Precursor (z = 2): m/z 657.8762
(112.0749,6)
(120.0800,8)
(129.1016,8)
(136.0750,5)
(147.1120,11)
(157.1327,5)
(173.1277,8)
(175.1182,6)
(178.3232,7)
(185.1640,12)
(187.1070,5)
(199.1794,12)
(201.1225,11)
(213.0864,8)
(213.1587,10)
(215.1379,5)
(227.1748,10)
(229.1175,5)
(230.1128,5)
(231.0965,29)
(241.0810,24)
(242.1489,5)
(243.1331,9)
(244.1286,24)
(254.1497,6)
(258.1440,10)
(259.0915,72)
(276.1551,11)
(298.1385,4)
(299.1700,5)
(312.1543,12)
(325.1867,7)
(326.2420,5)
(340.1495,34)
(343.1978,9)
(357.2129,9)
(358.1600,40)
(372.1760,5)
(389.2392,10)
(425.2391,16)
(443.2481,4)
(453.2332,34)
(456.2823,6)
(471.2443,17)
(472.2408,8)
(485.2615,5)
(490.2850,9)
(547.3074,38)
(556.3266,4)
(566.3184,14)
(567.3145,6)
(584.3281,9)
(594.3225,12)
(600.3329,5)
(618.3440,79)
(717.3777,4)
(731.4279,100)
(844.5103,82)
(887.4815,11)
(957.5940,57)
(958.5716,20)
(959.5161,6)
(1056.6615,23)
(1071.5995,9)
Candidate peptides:
* EEVLLIAGTLEK	99%
Formula: C59H103N13O20
Calculated mass: 1313.7442 Da
Intensity explained: 78%
Cleavages seen: 10 of 11
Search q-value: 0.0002
Order not shown by the fragments: none
Peaks accounted for:
y7 731.4279
y8 844.5103
y6 618.3440
b2 259.0915
y9 957.5940
b3 358.1600
y5 547.3074
b3-H2O 340.1495
b4-H2O 453.2332
a2 231.0965
b2-H2O 241.0810
y10 1056.6615
b4 471.2443
b5-H2O 566.3184
int VL-CO 185.1640
int LL-CO 199.1794
y1 147.1120
int EV-CO 201.1225
y2 276.1551
int LL 227.1748
int VL 213.1587
y2-H2O 258.1440
y3 389.2392
b5 584.3281
y7-H2O++ 357.2129
int IAGT 343.1978
y4 490.2850
int LE 243.1331
y1-H2O 129.1016
int AGT 230.1128
y6-H2O 600.3329
int EV 229.1175
int IAG 242.1489
int TL 215.1379
int VLL 326.2420
a4 443.2481

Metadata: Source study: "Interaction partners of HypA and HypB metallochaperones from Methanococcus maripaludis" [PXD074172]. The analysed material came from Methanococcus maripaludis. Strep-tagged bait proteins purified on Strep-Tactin resin; bait-containing fractions combined and processed (some as gel bands); LC-MS/MS on Orbitrap Fusion Lumos. Recorded for this sample: material: Strep-Tactin affinity-purified protein complexes. Protein cleavage by trypsin. MS used: Orbitrap Fusion Lumos.